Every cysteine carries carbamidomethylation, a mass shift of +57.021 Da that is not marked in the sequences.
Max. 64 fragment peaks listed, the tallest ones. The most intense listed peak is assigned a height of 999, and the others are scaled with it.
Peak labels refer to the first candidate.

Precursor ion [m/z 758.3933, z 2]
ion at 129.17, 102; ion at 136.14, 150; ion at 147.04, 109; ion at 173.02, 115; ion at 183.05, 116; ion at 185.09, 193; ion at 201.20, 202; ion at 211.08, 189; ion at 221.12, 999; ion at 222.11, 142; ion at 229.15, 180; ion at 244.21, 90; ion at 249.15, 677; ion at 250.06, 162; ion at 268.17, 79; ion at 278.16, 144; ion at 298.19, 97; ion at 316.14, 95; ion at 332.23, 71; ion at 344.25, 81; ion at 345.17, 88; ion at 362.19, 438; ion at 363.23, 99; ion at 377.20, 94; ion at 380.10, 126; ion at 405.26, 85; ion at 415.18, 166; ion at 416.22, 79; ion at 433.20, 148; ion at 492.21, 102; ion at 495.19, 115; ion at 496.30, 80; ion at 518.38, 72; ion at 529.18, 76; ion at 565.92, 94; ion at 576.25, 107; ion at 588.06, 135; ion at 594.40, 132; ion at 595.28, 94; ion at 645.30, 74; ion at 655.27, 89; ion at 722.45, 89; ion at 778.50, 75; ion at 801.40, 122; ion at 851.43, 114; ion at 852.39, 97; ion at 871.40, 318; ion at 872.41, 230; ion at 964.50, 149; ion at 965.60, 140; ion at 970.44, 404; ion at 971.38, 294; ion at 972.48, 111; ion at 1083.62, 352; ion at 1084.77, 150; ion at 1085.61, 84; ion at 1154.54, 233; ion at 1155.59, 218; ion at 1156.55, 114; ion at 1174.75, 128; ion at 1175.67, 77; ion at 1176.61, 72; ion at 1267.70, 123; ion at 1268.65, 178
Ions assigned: a2 (221.12) | b2 (249.15) | b3 (362.19) | y8 (970.44) | y9 (1083.62) | y7 (871.40) | y8 isotope (971.38) | y10 (1154.54) | b4-18 (415.18) | y9 isotope (1084.77) | imm Y (136.14) | b4 (433.20) | y2 (278.16) | y11 (1267.70) | y1 (147.04) | y1-18 (129.17) | y4 (492.21) | b3 isotope (363.23) | y3 (377.20) | y5 (655.27) | a4 (405.26) | b3-18 (344.25) | b6 (645.30) | a5 (518.38)
First choice: TFLALVDTYDVMK 0.99
Molecular formula: C70H110N14O21S | Calculated monoisotopic mass: 1514.7691 Da | Error: +2.0 ppm | Intensity explained: 53% | Backbone bonds with an ion: 10 of 12 | Precursor neutral mass: 1514.772 Da | Order not fixed by the main ion series: T1-F2, D7-T8

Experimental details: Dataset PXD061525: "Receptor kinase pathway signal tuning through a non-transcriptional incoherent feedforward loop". Organism: Arabidopsis thaliana. Recorded for this sample: treatment: mock; material: seedlings; time: 2 h treatment; extract: anti-GFP immunoprecipitate, MAKR5 gel band 60-100 kDa. Enzyme used for proteolysis: trypsin. Data acquired on Orbitrap Fusion. Fragment m/z values are accurate only to about 0.5.